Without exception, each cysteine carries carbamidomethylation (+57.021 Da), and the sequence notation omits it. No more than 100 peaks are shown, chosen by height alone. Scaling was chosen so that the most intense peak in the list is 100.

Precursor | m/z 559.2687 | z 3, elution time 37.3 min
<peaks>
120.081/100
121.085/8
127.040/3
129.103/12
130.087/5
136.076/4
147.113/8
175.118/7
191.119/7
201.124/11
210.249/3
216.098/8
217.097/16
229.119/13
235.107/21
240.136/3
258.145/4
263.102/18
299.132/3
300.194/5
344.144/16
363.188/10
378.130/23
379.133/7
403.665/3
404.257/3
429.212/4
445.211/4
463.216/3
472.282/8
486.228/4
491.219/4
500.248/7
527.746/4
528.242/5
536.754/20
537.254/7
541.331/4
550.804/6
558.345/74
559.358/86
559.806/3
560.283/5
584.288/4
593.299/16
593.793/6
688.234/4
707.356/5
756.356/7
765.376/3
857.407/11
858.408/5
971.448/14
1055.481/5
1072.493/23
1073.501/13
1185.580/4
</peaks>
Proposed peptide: FDDLITNTQQHSEK 99%
Modified residues: none
Elemental formula: C71H110N20O27
Error: -0.4 ppm
Intensity explained: 62%
Bonds covered: 10 of 13
Protein: Sporulation-specific protein 22 (SPO22, P40511)
Location: 147-160
Species: Saccharomyces cerevisiae
Neutral mass: 1674.784 Da
Peak annotations:
120.081  Imm-F
1072.493  y9
378.130  b3
235.107  a2
536.754  y9++
263.102  b2
593.299  y10++
344.144  internal DDL
971.448  y8
229.119  internal DL
1073.501  y9 M+1
129.103  y1-H2O
857.407  y7
201.124  internal DL-CO
363.188  y3
147.113  y1
216.098  internal TN
121.085  Imm-F M+1
756.356  y6
537.254  y9++ M+1
500.248  y4
379.133  b3 M+1
528.242  y9-NH3++
858.408  y7 M+1
130.087  y1-NH3
1055.481  y9-NH3
707.356  y12++
491.219  b4
1185.580  y10
429.212  y7++
584.288  y10-H2O++
527.746  y9-H2O++
486.228  y8++
258.145  y2-H2O
463.216  a4

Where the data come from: The sample comes from Saccharomyces cerevisiae. Sample conditions: strain: VBD2070; material: meiotic cells; genotype: ndt80 deletion, Exo1-TAP, inducible CDC5; treatment: CDC5 induction; time: 8 h 15 min in meiosis (1 h 15 min after CDC5 induction); medium: sporulation medium; extract: Exo1-TAP pull-down, excised gel band. Protease for the digest: trypsin. Instrument: Q Exactive HF-X; fragmentation: HCD.